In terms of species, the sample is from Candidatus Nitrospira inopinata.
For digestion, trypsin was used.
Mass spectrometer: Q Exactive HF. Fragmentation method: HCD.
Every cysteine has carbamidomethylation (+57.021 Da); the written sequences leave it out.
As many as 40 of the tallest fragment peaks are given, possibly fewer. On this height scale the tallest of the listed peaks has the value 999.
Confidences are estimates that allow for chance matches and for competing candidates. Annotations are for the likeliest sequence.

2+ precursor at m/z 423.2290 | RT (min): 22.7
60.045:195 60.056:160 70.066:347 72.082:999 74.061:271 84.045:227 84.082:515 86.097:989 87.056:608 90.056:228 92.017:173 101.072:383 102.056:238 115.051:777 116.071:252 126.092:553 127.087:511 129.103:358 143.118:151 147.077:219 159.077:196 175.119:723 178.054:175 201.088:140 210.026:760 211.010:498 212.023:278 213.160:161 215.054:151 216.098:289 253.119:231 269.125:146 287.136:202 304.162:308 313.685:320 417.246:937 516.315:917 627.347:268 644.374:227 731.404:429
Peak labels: immonium S 60.045; immonium V 72.082; immonium E-18 84.045; immonium L/I 86.097; a(1) 87.056; immonium Q 101.072; immonium E 102.056; b(1) 115.051; y(1) 175.119; VI internal 213.160; SQ internal 216.098; y(2)-17 287.136; y(2) 304.162; y(5)-18^2 313.685; y(3) 417.246; y(4) 516.315; y(5)-17 627.347; y(5) 644.374; y(6) 731.404
Proposed peptides:
1. (carb)-ASQVIER (confidence 0.90)
Bond coverage: 6 of 6 | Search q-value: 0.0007